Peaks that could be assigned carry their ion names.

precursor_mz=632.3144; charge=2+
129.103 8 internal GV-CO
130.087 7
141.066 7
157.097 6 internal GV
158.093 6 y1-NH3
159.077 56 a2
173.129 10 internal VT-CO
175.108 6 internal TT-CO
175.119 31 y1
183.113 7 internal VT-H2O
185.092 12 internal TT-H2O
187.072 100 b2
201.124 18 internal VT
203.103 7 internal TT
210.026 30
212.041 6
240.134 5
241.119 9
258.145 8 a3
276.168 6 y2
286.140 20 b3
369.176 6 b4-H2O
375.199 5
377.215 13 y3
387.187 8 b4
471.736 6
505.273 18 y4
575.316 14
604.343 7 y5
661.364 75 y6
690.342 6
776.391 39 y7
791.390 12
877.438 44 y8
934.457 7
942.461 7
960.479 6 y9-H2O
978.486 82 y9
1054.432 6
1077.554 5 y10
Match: DAVTTDGVQTTR
Est. probability: 0.99
Modified residues: none; Precursor error: +3.2 ppm; Cleavages seen: 10 of 11; Precursor neutral mass: 1262.614 Da

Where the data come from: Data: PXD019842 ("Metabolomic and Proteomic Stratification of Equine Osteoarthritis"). Species of origin: Equus caballus. The sample: material: synovial fluid; extract: native (no depletion). Proteins were cut into peptides with trypsin. Source instrument: Q Exactive.